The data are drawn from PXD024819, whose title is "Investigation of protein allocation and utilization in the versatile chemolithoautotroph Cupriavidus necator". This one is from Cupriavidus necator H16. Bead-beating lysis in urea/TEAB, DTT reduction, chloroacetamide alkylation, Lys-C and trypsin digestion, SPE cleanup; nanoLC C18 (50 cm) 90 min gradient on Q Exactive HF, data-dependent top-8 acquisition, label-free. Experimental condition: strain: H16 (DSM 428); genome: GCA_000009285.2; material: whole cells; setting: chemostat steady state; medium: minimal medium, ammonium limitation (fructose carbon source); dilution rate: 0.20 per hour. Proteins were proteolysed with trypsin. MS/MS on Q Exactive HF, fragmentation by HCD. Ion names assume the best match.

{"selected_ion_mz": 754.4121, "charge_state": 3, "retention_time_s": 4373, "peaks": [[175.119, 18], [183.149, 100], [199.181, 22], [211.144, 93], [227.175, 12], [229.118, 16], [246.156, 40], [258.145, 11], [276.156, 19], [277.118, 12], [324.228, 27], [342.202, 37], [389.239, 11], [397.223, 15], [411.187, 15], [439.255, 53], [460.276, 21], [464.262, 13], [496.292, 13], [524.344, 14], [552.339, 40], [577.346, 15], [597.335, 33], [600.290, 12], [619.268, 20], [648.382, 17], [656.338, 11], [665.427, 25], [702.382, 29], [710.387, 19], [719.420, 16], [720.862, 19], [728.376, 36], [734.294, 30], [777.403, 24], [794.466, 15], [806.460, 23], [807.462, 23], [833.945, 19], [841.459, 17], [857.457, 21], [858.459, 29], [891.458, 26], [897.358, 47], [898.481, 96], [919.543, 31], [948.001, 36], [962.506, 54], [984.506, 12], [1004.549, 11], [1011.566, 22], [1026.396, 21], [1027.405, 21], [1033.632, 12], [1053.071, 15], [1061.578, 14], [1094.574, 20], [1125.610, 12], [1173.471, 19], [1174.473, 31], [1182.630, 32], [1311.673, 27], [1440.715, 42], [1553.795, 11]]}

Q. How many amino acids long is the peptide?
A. Peptide length = 21 residues.

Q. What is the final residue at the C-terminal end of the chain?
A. K, that is, lysine.

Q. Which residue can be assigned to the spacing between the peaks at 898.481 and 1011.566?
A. Observed difference: 113.085. Matching residue: leucine or isoleucine (L/I). Residue mass: 113.084.

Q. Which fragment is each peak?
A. 258.145 [y(2)-H2O], 276.156 [y(2)], 324.228 [int. PLL], 342.202 [int. LLD], 389.239 [y(3)], 439.255 [int. PLLD], 460.276 [y(4)], 552.339 [int. PLLDL], 597.335 [y(5)], 656.338 [y(12)^2], 665.427 [int. PLLDLI], 702.382 [y(19)^3], 720.862 [y(13)^2], 728.376 [y(6)], 777.403 [y(14)^2], 833.945 [y(15)^2], 841.459 [y(7)], 891.458 [y(16)^2], 898.481 [y(8)], 948.001 [y(17)^2], 1004.549 [y(18)^2], 1011.566 [y(9)], 1053.071 [y(19)^2], 1061.578 [b(10)-H2O], 1125.610 [y(10)], 1182.630 [y(11)], 1311.673 [y(12)], 1440.715 [y(13)], 1553.795 [y(14)]

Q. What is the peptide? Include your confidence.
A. GVPLLDLIEEGNLGLMHAIEK, 0.99
Looks chimeric with: GTPGFSGADLANLVNEAALFAAR, 3+, precursor 754.72. Ions: 175.119 [y(1)], 246.156 [y(2)], 464.262 [y(4)], 577.346 [y(5)], 648.382 [y(6)], 719.420 [y(7)], 962.506 [y(9)]